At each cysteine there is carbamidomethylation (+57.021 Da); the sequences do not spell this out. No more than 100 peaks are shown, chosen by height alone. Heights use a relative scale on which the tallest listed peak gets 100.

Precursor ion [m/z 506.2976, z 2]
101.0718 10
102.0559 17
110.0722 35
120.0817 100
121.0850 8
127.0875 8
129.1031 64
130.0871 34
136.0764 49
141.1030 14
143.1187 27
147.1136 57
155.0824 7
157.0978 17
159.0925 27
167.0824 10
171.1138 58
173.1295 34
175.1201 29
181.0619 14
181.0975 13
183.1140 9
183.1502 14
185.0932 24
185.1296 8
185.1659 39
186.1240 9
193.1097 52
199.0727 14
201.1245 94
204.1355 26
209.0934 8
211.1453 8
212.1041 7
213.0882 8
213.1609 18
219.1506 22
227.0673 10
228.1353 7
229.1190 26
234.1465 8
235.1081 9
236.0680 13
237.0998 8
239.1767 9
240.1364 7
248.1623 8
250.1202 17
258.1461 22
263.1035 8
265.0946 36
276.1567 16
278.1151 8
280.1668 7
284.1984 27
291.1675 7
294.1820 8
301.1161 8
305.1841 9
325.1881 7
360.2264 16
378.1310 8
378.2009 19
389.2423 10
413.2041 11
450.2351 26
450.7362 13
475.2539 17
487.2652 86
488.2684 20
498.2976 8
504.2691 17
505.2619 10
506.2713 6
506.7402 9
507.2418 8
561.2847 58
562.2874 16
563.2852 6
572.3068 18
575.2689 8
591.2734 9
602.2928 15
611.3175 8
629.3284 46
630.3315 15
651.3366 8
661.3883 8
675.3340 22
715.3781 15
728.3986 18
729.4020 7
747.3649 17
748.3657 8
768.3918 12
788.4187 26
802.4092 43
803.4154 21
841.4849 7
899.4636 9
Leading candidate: VALVGPN[Deamidated]GVGK
Confidence in the match: near certain
Also possible: none found
Modified residues: deamidation on N7
Formula: C45H78N12O14
Theoretical neutral mass: 1010.5760 Da
Mass error: +4.5 ppm
Bonds covered: 8 of 10
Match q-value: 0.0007
Order taken from the database: V1-A2, G8-V9
Matched peaks: 129.1031 = y1-H2O, 130.0871 = y1-NH3, 143.1187 = a2, 147.1136 = y1, 171.1138 = b2, 186.1240 = y2-H2O, 204.1355 = y2, 284.1984 = b3, 360.2264 = y4, 475.2539 = y5, 572.3068 = y6, 629.3284 = y7, 630.3315 = y7 isotope, 728.3986 = y8, 729.4020 = y8 isotope, 841.4849 = y9

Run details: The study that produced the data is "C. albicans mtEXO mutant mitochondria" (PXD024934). The sample was sourced from Candida albicans. Conditions of this sample: material: isolated mitochondria; extract: FASP trypsin digest. Digestion: trypsin. The instrument in this experiment was LTQ Orbitrap Elite; ions were fragmented by HCD.